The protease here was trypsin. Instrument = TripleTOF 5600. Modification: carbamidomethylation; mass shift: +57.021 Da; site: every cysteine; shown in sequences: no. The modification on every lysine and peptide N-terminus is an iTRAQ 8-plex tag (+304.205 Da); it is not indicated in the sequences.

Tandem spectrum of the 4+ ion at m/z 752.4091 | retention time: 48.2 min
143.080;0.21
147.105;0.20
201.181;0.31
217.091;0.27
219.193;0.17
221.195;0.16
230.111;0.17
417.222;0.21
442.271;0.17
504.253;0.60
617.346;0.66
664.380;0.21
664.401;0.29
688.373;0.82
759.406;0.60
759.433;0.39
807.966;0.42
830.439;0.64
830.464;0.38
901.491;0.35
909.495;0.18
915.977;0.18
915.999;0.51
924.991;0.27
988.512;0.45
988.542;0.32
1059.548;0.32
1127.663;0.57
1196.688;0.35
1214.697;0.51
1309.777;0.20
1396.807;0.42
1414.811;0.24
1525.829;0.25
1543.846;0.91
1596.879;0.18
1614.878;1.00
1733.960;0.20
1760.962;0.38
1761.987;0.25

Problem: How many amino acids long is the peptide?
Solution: Peptide length = 23 residues.

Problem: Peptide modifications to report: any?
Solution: No modifications to list.

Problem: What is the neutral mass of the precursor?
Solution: 3005.607 Da [(m/z − 1.00728) × 4].

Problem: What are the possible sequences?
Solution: KNFESLSEAFSVASAAAALSQNR (confidence 99%)

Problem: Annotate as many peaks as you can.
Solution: 143.080 int. AA; 230.111 int. ASA; 417.222 y3; 504.253 y4; 617.346 y5; 664.401 b6^2; 688.373 y6; 759.406 y7; 807.966 b9^2; 830.439 y8; 901.491 y9; 915.999 b11-H2O^2; 924.991 b11^2; 988.512 y10; 1059.548 y11; 1127.663 b4; 1196.688 b5-H2O; 1214.697 b5; 1309.777 b6-H2O; 1396.807 b7-H2O; 1414.811 b7; 1525.829 b8-H2O; 1543.846 b8; 1596.879 b9-H2O; 1614.878 b9; 1733.960 a10; 1761.987 b10

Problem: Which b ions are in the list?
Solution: b4, b5, b6, b7, b8, b9, b10 and b11.

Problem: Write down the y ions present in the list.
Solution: y3, y4, y5, y6, y7, y8, y9, y10 and y11.

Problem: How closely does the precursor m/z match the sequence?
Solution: The expected m/z is 752.4081, making the error +1.4 ppm.

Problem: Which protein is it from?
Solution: Dolichyl-diphosphooligosaccharide--protein glycosyltransferase subunit 2 (Rpn2, Q9DBG6), residues 244 to 266.